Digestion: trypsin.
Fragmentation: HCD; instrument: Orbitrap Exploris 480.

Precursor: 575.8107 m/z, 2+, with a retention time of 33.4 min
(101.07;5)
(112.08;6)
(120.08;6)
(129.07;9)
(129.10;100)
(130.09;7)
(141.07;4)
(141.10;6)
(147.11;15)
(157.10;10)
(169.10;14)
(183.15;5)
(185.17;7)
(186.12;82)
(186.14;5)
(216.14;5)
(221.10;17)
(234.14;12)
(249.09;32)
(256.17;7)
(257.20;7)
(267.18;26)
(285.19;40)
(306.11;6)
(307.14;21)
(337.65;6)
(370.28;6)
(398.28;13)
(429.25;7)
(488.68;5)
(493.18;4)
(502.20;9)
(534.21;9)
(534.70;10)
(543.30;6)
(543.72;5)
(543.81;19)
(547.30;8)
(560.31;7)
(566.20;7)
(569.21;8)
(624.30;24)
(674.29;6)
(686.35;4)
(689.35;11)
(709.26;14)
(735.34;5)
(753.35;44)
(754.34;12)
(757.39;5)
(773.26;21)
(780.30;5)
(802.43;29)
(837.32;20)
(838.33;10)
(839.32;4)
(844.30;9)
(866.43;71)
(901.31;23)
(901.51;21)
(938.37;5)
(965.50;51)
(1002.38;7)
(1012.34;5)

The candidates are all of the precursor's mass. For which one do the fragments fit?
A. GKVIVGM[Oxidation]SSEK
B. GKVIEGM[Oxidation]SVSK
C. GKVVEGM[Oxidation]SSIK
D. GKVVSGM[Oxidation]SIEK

The answer is B, GKVIEGM[Oxidation]SVSK.

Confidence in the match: confident
What each peak is:
y1	147.11
y2	234.14
y6	624.30
y7	753.35
y8	866.43
y9	965.50
y10 2+	547.30
b2	186.12
b3	285.19
b4	398.28
y1-H2O	129.10
y1-NH3	130.09
y2-H2O	216.14
y7-CH4SO	689.35
y7-H2O	735.34
y8-CH4SO	802.43
b2-NH3	169.10
b3-H2O	267.18
a3	257.20
a4	370.28
parent-CH4SO 2+	543.81